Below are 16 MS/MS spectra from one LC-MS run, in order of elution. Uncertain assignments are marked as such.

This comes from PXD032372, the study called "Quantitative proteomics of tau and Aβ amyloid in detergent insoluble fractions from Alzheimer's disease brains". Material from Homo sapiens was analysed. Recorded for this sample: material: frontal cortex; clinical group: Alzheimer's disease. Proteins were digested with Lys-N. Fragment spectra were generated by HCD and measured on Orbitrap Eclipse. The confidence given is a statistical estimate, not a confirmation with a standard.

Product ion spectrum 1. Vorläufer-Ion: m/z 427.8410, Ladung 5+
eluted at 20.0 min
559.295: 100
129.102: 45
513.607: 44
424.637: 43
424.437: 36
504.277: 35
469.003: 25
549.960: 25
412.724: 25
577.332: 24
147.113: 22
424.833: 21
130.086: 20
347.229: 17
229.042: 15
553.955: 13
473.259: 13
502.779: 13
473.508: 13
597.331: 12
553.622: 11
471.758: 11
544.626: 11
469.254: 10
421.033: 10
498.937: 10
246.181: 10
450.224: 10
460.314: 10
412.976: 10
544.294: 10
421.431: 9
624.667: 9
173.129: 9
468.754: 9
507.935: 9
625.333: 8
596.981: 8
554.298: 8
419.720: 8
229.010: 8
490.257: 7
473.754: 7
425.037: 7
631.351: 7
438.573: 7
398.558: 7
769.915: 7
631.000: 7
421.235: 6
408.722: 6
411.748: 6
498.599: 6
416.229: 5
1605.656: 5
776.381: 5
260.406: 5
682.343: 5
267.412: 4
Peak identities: 147.113 y1 +K, 246.181 y2 +V, 347.229 y3 +T, 460.314 y4 +L, 411.748 y8^2, 597.331 y11^2 +SQR, 398.558 y11^3, 471.758 b8^2, 438.573 b11^3 +SQR, 769.915 b14^2 +PGA, 513.607 b14^3, 559.295 b15^3 +H, 596.981 b16^3 +L, 129.102 y1-H2O, 130.086 y1-NH3, 424.437 precursor-NH3^5, 469.254 internal-SQRP, 424.637 precursor-NH3^5 isotope
Proposed sequence: KRAVSREDSQRPGAHLTVK
Confidence: fairly confident, 90%
Could also be: none

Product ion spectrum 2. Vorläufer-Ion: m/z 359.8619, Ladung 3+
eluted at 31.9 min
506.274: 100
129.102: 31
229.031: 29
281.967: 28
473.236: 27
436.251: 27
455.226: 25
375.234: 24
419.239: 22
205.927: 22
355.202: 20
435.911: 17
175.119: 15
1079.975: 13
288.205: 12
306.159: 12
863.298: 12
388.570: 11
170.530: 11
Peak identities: 306.159 y2 +RM, 419.239 y3 +L, 506.274 y4 +S, 473.236 b5, 455.226 b5-H2O
Proposed sequence: KEAGSVSLRM
Confidence: fairly confident, 90%
Could also be: none

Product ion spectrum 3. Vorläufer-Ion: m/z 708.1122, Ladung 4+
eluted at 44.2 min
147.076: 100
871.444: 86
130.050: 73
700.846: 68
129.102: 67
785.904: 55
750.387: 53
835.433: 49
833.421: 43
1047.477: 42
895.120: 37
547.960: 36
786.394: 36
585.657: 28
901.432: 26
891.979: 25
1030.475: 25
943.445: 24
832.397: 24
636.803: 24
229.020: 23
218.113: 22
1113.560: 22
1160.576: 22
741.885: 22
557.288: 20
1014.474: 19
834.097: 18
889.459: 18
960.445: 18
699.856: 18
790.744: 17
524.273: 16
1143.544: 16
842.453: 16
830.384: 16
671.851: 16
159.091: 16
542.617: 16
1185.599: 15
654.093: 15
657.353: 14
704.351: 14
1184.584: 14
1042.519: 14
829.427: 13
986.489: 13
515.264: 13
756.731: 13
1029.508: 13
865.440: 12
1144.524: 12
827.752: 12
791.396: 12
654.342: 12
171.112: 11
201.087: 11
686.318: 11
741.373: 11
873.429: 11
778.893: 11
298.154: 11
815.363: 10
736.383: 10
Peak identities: 147.076 y1 +Q, 218.113 y2 +A, 832.397 y7, 960.445 y8 +Q, 1047.477 y9 +S, 1160.576 y10 +L, 1029.508 b8, 515.264 b8^2, 636.803 b10^2 +QD, 700.846 b11^2 +K, 750.387 b12^2 +V, 785.904 b13^2 +A, 524.273 b13^3, 835.433 b14^2 +V, 557.288 b14^3, 891.979 b15^2 +L, 756.731 b19^3, 833.421 b21^3 +TE, 871.444 b22^3 +N, 895.120 b23^3 +A, 130.050 y1-NH3, 201.087 y2-NH3, 815.363 y7-NH3, 1143.544 y10-NH3, 1014.474 y18-NH3^2, 1185.599 y21-NH3^2, 298.154 b2-NH3, 741.373 b12-H2O^2, 171.112 internal-VA, 159.091 imm. W
Proposed sequence: KWQVSREDQDKVAVLSQNRTENAQ
Confidence: confident, 99%
Could also be: none

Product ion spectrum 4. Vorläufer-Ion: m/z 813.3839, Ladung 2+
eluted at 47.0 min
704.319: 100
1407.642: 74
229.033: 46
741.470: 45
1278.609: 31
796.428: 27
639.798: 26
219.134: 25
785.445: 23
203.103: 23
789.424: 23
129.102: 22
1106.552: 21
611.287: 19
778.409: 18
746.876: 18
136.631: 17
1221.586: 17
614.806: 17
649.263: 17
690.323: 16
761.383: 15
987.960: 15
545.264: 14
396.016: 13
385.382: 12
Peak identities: 219.134 y2 +LS, 789.424 b6, 1106.552 b9 +TTD, 1221.586 b10 +D, 611.287 b10^2, 1278.609 b11 +G, 639.798 b11^2, 1407.642 b12 +E, 704.319 b12^2, 545.264 b9-NH3^2, 203.103 internal-TT
Proposed sequence: KRFLEDTTDDGELS
Confidence: fairly confident, 90%
Could also be: none

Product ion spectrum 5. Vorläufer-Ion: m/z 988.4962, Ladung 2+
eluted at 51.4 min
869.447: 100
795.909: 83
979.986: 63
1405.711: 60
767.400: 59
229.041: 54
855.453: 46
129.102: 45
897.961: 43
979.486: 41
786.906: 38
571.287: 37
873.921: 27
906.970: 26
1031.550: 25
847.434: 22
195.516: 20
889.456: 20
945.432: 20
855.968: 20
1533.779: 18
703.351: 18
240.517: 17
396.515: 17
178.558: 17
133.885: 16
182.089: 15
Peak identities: 571.287 y5, 945.432 y9, 873.921 y16^2, 847.434 b7, 1031.550 b9 +AL, 1405.711 b13, 703.351 b13^2, 1533.779 b14 +K, 767.400 b14^2, 795.909 b15^2 +G, 869.447 b16^2 +F, 897.961 b17^2 +G, 786.906 b15-H2O^2, 889.456 b17-NH3^2, 979.486 precursor-H2O^2, 979.986 precursor-NH3^2
Proposed sequence: KTAENFRALSTGEKGFGY
Confidence: fairly confident, 90%
Could also be: none

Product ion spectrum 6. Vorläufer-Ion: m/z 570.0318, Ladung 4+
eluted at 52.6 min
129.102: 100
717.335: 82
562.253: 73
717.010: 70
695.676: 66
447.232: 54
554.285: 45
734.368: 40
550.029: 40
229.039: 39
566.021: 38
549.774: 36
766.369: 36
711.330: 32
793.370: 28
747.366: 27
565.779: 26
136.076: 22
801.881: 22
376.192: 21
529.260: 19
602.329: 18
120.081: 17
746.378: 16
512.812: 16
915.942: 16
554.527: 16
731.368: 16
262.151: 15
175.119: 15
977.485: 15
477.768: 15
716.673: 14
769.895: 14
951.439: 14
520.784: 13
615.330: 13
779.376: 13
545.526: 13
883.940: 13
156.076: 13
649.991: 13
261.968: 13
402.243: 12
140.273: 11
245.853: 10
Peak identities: 175.119 y1 +R, 262.151 y2 +S, 376.192 y3 +N, 447.232 y4 +A, 562.253 y5 +D, 746.378 y7 +AL, 717.010 y17^3, 766.369 b11^2, 801.881 b12^2 +A, 915.942 b14^2 +LD, 793.370 b12-NH3^2, 565.779 precursor-NH3^4
Proposed sequence: KWREEQM[+15.9949]ERLEALDANSR
Confidence: fairly confident, 90%
Could also be: none

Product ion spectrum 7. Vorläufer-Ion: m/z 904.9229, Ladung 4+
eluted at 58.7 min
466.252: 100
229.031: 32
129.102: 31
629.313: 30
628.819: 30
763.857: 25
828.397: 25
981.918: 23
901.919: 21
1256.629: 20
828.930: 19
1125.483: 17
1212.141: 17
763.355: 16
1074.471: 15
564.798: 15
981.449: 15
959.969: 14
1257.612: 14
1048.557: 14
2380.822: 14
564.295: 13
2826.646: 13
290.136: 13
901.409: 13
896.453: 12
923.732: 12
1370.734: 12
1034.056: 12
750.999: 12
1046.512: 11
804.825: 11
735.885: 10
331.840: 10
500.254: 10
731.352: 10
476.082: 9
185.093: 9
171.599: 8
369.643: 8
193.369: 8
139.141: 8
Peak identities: 466.252 y4, 763.355 y13^2, 901.409 y15^2 +FE, 629.313 b5, 564.295 b10^2, 1256.629 b11 +E, 628.819 b11^2, 735.885 b13^2 +IT, 731.352 y13-CH4SO^2, 564.798 b10^2 isotope, 763.857 y13^2 isotope
Proposed sequence: KAYHEQLSVAEITNAC[+57.0215]FEPANQM[+15.9949]VKC[+57.0215]DPRHG
Confidence: fairly confident, 90%
Could also be: none

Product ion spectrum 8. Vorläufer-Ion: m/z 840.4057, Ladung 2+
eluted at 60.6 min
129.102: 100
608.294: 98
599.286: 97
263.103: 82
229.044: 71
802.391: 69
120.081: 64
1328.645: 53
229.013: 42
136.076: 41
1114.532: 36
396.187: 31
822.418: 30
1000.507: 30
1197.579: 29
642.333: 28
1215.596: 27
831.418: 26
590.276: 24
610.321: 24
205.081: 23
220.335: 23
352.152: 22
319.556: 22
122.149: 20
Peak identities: 205.081 y2 +DA, 352.152 y3 +F, 802.391 b7, 1000.507 b9 +PT, 1114.532 b10 +N, 1215.596 b11 +T, 608.294 b11^2, 1328.645 b12 +I, 1197.579 b11-H2O, 599.286 b11-H2O^2, 831.418 precursor-H2O^2, 263.103 internal-FD, 120.081 imm. F
Proposed sequence: KNQVAM[+15.9949]NPTNTIFDA
Confidence: fairly confident, 90%
Could also be: none

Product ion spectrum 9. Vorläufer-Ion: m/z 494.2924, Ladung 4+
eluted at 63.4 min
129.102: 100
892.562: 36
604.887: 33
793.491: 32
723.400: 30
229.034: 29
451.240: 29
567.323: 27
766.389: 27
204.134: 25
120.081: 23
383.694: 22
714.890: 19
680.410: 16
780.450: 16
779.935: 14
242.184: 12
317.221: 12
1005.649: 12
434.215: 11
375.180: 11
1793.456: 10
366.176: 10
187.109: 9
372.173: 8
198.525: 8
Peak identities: 204.134 y2 +KG, 317.221 y3 +I, 604.887 y11^2, 451.240 b4, 766.389 b7 +VTD, 383.694 b7^2, 723.400 b13^2, 779.935 b14^2 +L, 187.109 y2-NH3, 434.215 b4-NH3, 375.180 b7-NH3^2, 714.890 b13-NH3^2, 242.184 internal-IK, 567.323 internal-PRVVD, 680.410 internal-PRVVDL
Proposed sequence: KNAHVTDPRVVDLLVIKG
Confidence: fairly confident, 90%
Could also be: none

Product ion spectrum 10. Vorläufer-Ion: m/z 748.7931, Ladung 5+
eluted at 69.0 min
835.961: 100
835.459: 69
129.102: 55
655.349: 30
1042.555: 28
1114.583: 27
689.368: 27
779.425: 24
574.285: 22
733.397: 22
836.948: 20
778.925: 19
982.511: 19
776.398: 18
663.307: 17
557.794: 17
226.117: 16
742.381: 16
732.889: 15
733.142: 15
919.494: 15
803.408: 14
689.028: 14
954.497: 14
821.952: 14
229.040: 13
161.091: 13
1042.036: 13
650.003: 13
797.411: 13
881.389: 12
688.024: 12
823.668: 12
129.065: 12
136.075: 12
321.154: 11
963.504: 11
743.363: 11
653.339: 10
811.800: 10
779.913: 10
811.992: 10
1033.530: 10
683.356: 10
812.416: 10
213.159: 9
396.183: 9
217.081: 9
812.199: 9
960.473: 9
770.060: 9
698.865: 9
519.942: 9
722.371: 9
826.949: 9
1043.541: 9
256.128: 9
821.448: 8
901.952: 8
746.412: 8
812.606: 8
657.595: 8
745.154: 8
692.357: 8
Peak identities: 663.307 y5, 776.398 y6 +I, 1114.583 y9 +PQI, 557.794 y9^2, 689.368 b12^2, 982.511 b18^2, 655.349 b18^3, 136.075 imm. Y
Proposed sequence: KEAQRIAESNHIKLSGSNPYTTVTPQIINSKWE
Confidence: tentative, 60%
Could also be: none

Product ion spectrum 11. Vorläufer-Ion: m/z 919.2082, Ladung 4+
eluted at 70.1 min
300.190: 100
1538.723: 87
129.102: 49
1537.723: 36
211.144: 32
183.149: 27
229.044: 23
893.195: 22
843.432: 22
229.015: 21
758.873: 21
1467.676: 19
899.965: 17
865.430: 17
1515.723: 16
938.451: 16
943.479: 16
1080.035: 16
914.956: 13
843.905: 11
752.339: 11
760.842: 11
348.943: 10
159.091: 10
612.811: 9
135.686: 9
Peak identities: 752.339 y8, 865.430 y9 +L, 1515.723 y15, 938.451 y18^2 +SWS, 612.811 b12^2, 843.432 b17^2, 899.965 b18^2 +I, 943.479 b19^2 +S, 1080.035 b21^2 +WS, 211.144 b2-NH3, 914.956 precursor-NH3^4, 159.091 imm. W
Proposed sequence: KVC[+57.0215]ALGGSKAHDGGIYAISWSPDSTHLLSASGDKTS
Confidence: tentative, 60%
Could also be: none

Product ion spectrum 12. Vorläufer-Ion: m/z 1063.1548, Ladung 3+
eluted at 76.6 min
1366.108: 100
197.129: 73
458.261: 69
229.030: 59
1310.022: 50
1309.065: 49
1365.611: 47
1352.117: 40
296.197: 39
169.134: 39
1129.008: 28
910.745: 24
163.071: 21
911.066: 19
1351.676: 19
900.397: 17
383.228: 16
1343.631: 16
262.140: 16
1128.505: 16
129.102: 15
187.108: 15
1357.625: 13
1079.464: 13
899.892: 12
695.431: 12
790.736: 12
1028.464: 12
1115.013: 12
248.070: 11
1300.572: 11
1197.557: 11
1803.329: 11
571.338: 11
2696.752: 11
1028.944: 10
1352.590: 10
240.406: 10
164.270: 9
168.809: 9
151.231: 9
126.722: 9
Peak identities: 163.071 y2 +SG, 262.140 y3 +V, 571.338 y6 +IPV, 458.261 b4, 899.892 b15^2, 1028.464 b17^2 +PC[+57.0215], 1128.505 b19^2 +TV, 1309.065 b22^2 +SC[+57.0215]N, 1365.611 b23^2 +I, 1300.572 b22-NH3^2, 296.197 internal-PVV, 383.228 internal-PVVS, 900.397 b15^2 isotope, 1129.008 b19^2 isotope, 1366.108 b23^2 isotope
Proposed sequence: KLESDVSAQMEYC[+57.0215]RTPC[+57.0215]TVSC[+57.0215]NIPVVSG
Confidence: fairly confident, 90%
Could also be: none

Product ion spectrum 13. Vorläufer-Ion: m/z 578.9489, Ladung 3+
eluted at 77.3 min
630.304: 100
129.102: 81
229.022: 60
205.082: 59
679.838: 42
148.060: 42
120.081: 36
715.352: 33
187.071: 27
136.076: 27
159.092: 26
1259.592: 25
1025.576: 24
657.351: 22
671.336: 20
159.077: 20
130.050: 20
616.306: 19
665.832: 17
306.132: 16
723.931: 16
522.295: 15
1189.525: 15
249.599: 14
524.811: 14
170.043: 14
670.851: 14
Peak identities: 148.060 y1 +E, 205.082 y2 +G, 306.132 y3 +T, 1259.592 b10, 630.304 b10^2, 679.838 b11^2 +V, 715.352 b12^2 +A, 130.050 y1-H2O, 187.071 y2-H2O, 671.336 b11-NH3^2, 159.077 internal-TG, 136.076 imm. Y
Proposed sequence: KGDYYRYLAEVATGE
Confidence: fairly confident, 90%
Could also be: none

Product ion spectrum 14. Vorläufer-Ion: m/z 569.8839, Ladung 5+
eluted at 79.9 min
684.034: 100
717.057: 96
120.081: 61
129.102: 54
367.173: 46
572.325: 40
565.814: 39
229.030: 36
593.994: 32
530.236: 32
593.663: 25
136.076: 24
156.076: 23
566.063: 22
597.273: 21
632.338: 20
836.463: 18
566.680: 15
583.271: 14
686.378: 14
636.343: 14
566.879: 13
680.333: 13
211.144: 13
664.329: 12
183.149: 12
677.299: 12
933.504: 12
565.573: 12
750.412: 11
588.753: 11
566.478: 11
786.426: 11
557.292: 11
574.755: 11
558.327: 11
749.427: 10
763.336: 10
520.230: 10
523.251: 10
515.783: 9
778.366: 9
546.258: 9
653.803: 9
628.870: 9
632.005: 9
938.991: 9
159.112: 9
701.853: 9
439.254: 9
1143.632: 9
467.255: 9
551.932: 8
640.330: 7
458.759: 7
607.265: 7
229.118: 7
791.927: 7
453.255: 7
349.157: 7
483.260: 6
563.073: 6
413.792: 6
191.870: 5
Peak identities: 636.343 y5, 749.427 y6 +L, 836.463 y7 +S, 483.260 y8^2 +E, 640.330 y11^2 +SVQ, 597.273 b9^2, 653.803 b10^2 +L, 551.932 b13^3 +LM[+15.9949]S, 520.230 b8-NH3^2, 588.753 b9-NH3^2, 701.853 b11-NH3^2, 566.478 precursor-NH3^5, 120.081 imm. F, 136.076 imm. Y, 566.680 precursor-NH3^5 isotope, 566.879 precursor-NH3^5 2nd isotope
Proposed sequence: KYERDSNYHLLM[+15.9949]SVQESLERKFG
Confidence: fairly confident, 90%
Could also be: none
Probably mixed in: KKLGTEEFPLIDQTFYPNH, charge 4, m/z 570.04; its peaks: 156.076 y1, 367.173 y3, 530.236 y4, 677.299 y5, 933.504 b8, 1143.632 b10

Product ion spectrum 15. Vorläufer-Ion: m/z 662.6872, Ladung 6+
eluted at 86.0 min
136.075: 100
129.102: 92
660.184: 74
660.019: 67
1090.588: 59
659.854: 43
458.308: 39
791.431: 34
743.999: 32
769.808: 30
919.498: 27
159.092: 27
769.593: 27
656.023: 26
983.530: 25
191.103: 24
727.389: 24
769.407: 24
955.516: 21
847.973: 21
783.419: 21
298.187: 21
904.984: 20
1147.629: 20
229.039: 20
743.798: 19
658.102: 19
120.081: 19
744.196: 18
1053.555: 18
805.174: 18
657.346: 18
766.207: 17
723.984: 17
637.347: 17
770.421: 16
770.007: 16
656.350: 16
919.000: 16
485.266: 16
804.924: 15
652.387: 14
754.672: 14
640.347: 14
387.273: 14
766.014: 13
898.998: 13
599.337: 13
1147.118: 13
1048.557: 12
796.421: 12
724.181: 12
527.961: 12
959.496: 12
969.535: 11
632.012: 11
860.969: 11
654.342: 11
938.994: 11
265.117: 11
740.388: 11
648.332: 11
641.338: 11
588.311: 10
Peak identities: 387.273 y3 +VLR, 458.308 y4 +A, 298.187 y5^2 +H, 652.387 y6 +G, 969.535 y9 +PGY, 485.266 y9^2, 791.431 y15^2, 527.961 y15^3, 847.973 y16^2 +L, 599.337 y17^3 +T, 955.516 y18^2 +N, 637.347 y18^3, 1048.557 y19^2 +W, 919.498 y24^3, 641.338 y34^6, 657.346 b6, 588.311 b15^3, 656.350 b12-NH3^2, 659.854 precursor-NH3^6, 136.075 imm. Y, 159.092 imm. W, 660.019 precursor-NH3^6 isotope, 660.184 precursor-NH3^6 2nd isotope
Proposed sequence: KEVGKDVSDEKLRDYIWNTLNSGRVVPGYGHAVLR
Confidence: fairly confident, 90%
Could also be: none

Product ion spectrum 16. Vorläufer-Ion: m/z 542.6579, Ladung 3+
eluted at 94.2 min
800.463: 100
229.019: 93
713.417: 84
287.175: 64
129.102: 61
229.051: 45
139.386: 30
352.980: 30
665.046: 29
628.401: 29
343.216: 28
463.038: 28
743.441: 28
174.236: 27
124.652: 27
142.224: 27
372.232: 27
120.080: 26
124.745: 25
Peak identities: 743.441 y6, 800.463 y7 +G, 129.102 b2^2 +KK, 713.417 b6
Proposed sequence: KKIDDLIGDLVQRL
Confidence: fairly confident, 90%
Could also be: none